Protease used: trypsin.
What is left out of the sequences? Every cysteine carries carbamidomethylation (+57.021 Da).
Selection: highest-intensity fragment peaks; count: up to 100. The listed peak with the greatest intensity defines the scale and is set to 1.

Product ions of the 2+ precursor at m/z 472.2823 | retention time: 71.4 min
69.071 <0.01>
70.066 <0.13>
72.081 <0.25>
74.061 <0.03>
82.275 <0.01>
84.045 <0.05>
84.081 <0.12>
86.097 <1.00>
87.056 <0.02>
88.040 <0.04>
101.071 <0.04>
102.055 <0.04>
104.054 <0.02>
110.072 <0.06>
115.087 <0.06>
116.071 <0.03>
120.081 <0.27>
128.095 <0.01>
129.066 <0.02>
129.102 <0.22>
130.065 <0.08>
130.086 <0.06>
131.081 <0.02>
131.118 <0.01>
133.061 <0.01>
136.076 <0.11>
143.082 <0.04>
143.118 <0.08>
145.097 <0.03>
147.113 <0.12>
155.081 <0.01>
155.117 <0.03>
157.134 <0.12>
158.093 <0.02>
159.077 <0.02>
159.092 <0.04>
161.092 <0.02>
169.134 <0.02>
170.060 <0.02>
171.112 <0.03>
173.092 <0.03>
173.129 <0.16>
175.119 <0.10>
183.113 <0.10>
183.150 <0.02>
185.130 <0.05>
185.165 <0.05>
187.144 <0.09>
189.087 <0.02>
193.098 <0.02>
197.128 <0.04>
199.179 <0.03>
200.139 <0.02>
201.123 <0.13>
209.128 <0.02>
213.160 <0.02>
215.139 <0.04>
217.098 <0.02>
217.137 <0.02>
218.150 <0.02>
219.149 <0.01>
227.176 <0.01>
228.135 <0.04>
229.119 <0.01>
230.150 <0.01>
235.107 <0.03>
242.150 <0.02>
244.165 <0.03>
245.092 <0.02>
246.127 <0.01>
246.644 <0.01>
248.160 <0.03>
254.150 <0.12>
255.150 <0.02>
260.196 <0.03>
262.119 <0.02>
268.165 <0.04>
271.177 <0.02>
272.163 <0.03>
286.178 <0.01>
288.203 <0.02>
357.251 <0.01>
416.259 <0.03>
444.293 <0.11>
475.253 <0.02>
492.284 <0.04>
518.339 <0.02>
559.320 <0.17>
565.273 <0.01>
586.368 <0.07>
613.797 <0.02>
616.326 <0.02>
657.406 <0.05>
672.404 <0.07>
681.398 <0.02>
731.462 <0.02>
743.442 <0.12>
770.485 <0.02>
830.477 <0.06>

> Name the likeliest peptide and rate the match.
LSAIDGVLR (confidence 99%)

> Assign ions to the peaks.
y1 = 175.119; y2 = 288.203; y4 = 444.293; y5 = 559.320; y6 = 672.404; y7 = 743.442; y8 = 830.477; b2 = 201.123; b3 = 272.163; y1-17 = 158.093; y2-17 = 271.177; b2-18 = 183.113; b3-18 = 254.150; a2 = 173.129; a3 = 244.165; internal SA-28 = 131.081; internal AI-28 = 157.134; internal SA = 159.077; internal AI = 185.130; internal VL-28 = 185.165; internal VL = 213.160; internal ID = 229.119; Imm-V = 72.081; Imm-L/I = 86.097; Imm-D = 88.040